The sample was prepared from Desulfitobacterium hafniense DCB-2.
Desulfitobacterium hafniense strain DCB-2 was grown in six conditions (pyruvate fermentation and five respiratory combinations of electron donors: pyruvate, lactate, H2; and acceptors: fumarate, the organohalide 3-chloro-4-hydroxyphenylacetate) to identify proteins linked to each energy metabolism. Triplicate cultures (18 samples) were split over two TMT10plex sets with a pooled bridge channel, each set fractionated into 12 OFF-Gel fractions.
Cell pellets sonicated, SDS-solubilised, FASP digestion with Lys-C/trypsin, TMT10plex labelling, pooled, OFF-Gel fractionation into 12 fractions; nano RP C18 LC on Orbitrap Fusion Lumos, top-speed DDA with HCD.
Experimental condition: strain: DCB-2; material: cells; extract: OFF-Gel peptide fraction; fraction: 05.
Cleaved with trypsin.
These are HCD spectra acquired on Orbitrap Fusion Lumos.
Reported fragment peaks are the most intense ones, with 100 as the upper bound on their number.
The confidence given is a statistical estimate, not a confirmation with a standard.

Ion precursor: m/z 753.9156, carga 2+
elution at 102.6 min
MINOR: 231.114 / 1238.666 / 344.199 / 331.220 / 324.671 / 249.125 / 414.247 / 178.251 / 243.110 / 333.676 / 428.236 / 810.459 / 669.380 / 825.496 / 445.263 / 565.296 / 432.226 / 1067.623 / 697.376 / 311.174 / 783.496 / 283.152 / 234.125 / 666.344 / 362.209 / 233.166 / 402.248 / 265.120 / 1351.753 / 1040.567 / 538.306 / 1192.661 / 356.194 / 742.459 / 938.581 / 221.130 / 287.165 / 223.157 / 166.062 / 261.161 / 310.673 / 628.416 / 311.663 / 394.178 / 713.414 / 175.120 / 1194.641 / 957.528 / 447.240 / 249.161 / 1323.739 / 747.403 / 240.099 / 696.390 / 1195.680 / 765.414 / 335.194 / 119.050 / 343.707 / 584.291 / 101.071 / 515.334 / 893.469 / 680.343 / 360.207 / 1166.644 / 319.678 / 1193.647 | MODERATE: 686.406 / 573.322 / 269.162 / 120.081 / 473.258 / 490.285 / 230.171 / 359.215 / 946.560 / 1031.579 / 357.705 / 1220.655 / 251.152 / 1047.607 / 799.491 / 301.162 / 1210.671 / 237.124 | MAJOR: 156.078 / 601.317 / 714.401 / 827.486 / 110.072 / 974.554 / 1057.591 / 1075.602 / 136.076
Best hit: [TMT6plex]-ENQILFTYLH (prob. 99%)
Modified residues: a TMT 6/10/11-plex tag on the N-terminus
Theoretical neutral mass: 1505.8081 Da
Error: +5.7 ppm
Backbone bonds with an ion: 9 of 9
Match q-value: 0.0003
Order not shown by the fragments: none
Assignments:
m/z 101.071: immonium Q
m/z 110.072: immonium H
m/z 120.081: immonium F
m/z 136.076: immonium Y
m/z 156.078: y1
m/z 221.130: internal FT-CO
m/z 230.171: tag ion
m/z 231.114: internal FT-H2O
m/z 233.166: internal LF-CO
m/z 237.124: internal TY-CO
m/z 243.110: internal NQ
m/z 249.125: internal FT
m/z 251.152: y2-H2O
m/z 261.161: internal LF
m/z 265.120: internal TY
m/z 269.162: y2
m/z 331.220: a1
m/z 344.199: internal LFT-H2O
m/z 356.194: internal NQI
m/z 359.215: b1
m/z 362.209: internal LFT
m/z 432.226: y3
m/z 445.263: a2
m/z 473.258: b2
m/z 573.322: a3
m/z 584.291: b3-NH3
m/z 601.317: b3
m/z 680.343: y5
m/z 686.406: a4
m/z 696.390: b4-H2O
m/z 697.376: b4-NH3
m/z 714.401: b4
m/z 799.491: a5
m/z 810.459: b5-NH3
m/z 827.486: b5
m/z 946.560: a6
m/z 957.528: b6-NH3
m/z 974.554: b6
m/z 1047.607: a7
m/z 1057.591: b7-H2O
m/z 1075.602: b7
m/z 1210.671: a8
m/z 1220.655: b8-H2O
m/z 1238.666: b8
m/z 1351.753: b9